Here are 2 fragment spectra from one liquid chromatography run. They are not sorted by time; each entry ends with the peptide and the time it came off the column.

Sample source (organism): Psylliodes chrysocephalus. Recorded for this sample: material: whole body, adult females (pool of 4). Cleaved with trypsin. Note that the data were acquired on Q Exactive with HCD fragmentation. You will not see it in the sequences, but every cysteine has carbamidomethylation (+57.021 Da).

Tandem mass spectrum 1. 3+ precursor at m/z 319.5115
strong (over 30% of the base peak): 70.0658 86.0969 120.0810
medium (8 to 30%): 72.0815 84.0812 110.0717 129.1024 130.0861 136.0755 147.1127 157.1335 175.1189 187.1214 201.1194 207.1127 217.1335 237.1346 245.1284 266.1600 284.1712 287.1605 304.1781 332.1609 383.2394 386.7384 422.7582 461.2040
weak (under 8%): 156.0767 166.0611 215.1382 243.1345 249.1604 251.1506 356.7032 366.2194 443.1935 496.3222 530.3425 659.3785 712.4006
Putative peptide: PFSELVHK - 0.99
Peak labels:
mz,ion
70.0658,immonium P
72.0815,immonium V
84.0812,immonium K-NH3
86.0969,immonium L/I
110.0717,immonium H
120.0810,immonium F
129.1024,y1-H2O
130.0861,y1-NH3
147.1127,y1
215.1382,internal-EL-CO
217.1335,a2
237.1346,internal-VH
243.1345,internal-EL
245.1284,b2
266.1600,y2-H2O
284.1712,y2
287.1605,y7(3+)
304.1781,y5-H2O(2+)
332.1609,b3
356.7032,y6(2+)
383.2394,y3
443.1935,b4-H2O
461.2040,b4
496.3222,y4
712.4006,y6
tR = 20.8 min

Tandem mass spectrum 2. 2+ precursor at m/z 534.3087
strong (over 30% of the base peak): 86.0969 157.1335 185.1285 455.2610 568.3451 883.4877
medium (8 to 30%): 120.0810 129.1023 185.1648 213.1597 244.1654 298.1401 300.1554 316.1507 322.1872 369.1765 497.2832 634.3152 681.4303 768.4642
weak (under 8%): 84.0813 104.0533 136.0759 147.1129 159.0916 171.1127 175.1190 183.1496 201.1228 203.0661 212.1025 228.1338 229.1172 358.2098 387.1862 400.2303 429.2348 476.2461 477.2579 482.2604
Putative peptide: ALDSIIPNPK - 0.99
Peak labels:
mz,ion
84.0813,immonium K-NH3
86.0969,immonium L/I
129.1023,y1-H2O
147.1129,y1
157.1335,a2
185.1285,b2
201.1228,internal-SI
203.0661,internal-DS
212.1025,internal-PN
229.1172,internal-LD
244.1654,y2
298.1401,internal-LDS-H2O
300.1554,b3
316.1507,internal-LDS
358.2098,y3
369.1765,b4-H2O
387.1862,b4
429.2348,internal-LDSI
455.2610,y4
482.2604,b5-H2O
568.3451,y5
681.4303,y6
768.4642,y7
883.4877,y8
tR = 39.2 min